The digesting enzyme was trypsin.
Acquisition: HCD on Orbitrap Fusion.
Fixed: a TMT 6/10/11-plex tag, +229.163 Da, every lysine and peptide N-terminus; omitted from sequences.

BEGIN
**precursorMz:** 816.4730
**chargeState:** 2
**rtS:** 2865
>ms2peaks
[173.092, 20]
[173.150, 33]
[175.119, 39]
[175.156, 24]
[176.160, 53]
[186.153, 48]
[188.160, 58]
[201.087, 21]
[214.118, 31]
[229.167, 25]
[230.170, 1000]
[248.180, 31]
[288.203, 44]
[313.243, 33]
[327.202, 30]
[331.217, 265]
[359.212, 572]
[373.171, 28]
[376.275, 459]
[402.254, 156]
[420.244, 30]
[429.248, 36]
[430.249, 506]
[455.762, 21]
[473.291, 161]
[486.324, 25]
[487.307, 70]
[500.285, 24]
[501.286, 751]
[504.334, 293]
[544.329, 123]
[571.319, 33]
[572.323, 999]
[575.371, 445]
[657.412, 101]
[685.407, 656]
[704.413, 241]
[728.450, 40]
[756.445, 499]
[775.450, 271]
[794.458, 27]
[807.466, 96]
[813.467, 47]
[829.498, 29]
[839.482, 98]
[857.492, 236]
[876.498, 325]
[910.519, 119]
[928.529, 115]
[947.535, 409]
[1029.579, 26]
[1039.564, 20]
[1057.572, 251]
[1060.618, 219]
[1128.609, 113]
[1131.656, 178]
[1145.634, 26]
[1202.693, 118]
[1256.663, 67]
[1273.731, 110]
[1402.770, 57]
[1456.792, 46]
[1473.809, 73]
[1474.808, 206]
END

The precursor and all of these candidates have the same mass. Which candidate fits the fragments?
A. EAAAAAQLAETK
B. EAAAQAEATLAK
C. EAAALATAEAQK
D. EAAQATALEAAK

C (EAAALATAEAQK). The number of matched b and y ions is 10 for A, 10 for B, 22 for C and 8 for D.

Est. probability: 99%
Peak assignments:
173.092	internal AT
201.087	internal AE
214.118	internal AAA
230.170	tag ion
327.202	internal AAAL
331.217	a_1
359.212	b_1
373.171	internal ATAE
376.275	y_1
402.254	a_2
430.249	b_2
473.291	a_3
486.324	y_2-H2O
487.307	y_2-NH3
501.286	b_3
504.334	y_2
544.329	a_4
572.323	b_4
575.371	y_3
657.412	a_5
685.407	b_5
704.413	y_4
728.450	a_6
756.445	b_6
775.450	y_5
807.466	precursor-H2O++
829.498	a_7
839.482	b_7-H2O
857.492	b_7
876.498	y_6
910.519	b_8-H2O
928.529	b_8
947.535	y_7
1029.579	a_9
1039.564	b_9-H2O
1057.572	b_9
1060.618	y_8
1128.609	b_10
1131.656	y_9
1202.693	y_10
1256.663	b_11
1273.731	y_11